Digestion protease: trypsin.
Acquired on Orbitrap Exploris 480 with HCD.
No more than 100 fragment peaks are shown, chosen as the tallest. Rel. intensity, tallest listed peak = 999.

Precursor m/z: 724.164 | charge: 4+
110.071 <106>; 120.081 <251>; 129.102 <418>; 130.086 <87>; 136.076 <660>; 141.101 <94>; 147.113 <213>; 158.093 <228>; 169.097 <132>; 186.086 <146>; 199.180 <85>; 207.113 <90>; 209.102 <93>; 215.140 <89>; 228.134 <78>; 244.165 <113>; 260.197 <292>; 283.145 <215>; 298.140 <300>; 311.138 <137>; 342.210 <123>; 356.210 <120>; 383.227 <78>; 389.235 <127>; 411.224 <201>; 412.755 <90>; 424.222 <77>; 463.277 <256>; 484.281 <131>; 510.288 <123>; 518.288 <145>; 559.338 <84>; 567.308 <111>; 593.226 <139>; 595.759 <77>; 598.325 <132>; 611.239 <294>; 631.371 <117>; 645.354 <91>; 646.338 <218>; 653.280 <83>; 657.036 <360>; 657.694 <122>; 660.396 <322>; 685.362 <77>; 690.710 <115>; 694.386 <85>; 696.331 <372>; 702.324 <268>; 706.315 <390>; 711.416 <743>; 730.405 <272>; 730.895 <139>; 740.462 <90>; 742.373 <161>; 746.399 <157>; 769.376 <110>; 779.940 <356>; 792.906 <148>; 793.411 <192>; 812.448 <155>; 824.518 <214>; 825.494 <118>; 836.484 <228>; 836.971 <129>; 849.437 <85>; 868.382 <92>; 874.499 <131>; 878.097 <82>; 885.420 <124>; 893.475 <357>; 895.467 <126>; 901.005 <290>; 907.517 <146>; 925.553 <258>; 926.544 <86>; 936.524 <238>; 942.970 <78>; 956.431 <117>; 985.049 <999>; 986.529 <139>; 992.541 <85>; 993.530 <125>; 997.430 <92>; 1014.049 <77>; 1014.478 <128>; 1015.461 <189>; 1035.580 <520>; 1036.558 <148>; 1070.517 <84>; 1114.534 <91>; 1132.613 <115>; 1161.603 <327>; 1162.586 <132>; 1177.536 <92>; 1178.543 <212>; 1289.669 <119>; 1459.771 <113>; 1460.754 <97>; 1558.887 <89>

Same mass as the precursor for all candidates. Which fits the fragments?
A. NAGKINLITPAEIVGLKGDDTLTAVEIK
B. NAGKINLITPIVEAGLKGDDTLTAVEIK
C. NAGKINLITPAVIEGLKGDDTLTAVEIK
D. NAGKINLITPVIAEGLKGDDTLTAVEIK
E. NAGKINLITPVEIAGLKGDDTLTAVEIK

A, sequence NAGKINLITPAEIVGLKGDDTLTAVEIK.

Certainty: almost certain
Fragment matches:
129.102 y1-H2O
130.086 y1-NH3
147.113 y1
158.093 a2
186.086 b2
260.197 y2
298.140 int PAE
356.210 b7 2+
383.227 int ITPA
389.235 y3
411.224 int PAEI
412.755 b8 2+
463.277 b9 2+
484.281 b5
559.338 y5
598.325 b6
645.354 y12 2+
657.036 y19 3+
660.396 y6
690.710 y20 3+
694.386 b7-NH3
711.416 b7
730.405 y14 2+
779.940 y15 2+
836.484 y16 2+
901.005 y17 2+
925.553 b9
936.524 y18 2+
985.049 y19 2+
1035.580 y20 2+
1161.603 y11
1558.887 y15
Looks chimeric with: KSQYYVMGGYVFDLSGNLK [z=3] - y8 893.475, y9 992.541, b9 1014.478, b10 1177.536